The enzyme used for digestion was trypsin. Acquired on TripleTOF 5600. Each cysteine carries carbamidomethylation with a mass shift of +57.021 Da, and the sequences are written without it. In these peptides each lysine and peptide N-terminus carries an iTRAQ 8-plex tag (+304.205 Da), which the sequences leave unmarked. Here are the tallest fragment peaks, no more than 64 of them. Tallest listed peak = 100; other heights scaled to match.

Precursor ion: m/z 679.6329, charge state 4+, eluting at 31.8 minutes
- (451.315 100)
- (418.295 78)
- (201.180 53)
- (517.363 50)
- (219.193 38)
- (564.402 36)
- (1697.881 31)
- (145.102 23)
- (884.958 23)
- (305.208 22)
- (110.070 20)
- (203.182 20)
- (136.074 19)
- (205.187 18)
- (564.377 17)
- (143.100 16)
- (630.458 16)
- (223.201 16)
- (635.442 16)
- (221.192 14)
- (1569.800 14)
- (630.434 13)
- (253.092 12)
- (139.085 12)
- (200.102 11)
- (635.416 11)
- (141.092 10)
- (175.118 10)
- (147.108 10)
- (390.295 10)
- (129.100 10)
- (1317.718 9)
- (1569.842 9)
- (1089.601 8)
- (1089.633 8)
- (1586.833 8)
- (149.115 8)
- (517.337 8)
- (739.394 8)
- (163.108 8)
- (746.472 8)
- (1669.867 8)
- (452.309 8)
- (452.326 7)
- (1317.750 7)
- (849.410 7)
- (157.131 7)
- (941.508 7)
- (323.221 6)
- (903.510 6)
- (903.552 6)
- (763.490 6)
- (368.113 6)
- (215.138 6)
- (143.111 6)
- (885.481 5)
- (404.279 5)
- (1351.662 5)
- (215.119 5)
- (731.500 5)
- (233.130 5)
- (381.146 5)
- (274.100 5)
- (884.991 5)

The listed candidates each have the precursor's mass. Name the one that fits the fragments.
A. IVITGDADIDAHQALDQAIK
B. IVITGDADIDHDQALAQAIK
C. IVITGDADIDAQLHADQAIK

B, namely IVITGDADIDHDQALAQAIK.

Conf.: very high
Fragment annotation:
451.315 → y1
564.402 → y2
635.442 → y3
763.490 → y4
418.295 → b1
517.363 → b2
630.458 → b3
731.500 → b4
903.552 → b6
1089.601 → b8
1317.718 → b10
1569.800 → b12
1697.881 → b13
884.958 → b14++
941.508 → b15++
746.472 → y4-NH3
390.295 → a1
1669.867 → a13
200.102 → internal-QA
215.138 → internal-IT
253.092 → internal-DH
110.070 → Imm-H